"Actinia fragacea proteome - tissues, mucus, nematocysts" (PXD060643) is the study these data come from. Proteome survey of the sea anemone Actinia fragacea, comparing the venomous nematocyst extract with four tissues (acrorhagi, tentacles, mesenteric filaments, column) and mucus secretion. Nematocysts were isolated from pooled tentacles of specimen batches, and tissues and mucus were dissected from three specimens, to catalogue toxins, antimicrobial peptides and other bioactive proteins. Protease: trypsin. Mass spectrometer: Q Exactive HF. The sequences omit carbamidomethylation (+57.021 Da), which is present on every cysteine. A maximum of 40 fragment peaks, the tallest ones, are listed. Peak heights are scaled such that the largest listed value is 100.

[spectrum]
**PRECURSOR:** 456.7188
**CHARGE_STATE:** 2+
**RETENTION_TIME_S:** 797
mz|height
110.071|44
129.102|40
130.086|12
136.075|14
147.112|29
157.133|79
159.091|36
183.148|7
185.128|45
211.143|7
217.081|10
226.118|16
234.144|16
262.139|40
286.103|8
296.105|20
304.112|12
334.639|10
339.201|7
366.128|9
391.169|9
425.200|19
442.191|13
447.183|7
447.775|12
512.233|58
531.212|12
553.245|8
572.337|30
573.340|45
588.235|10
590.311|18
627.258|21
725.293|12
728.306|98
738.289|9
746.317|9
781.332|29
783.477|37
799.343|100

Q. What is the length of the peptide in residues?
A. Residues: 8.

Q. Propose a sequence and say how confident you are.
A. IATDSYDK
ID confidence: 99%

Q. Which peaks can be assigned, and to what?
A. 147.112 -> y_1, 262.139 -> y_2, 425.200 -> y_3, 512.233 -> y_4, 627.258 -> y_5, 728.306 -> y_6, 799.343 -> y_7, 185.128 -> b_2, 129.102 -> y_1-H2O, 130.086 -> y_1-NH3, 781.332 -> y_7-H2O, 391.169 -> y_7-H2O^2, 157.133 -> a_2, 217.081 -> int. TD, 286.103 -> int. TDS-H2O, 304.112 -> int. TDS, 366.128 -> int. DSY, 136.075 -> Imm-Y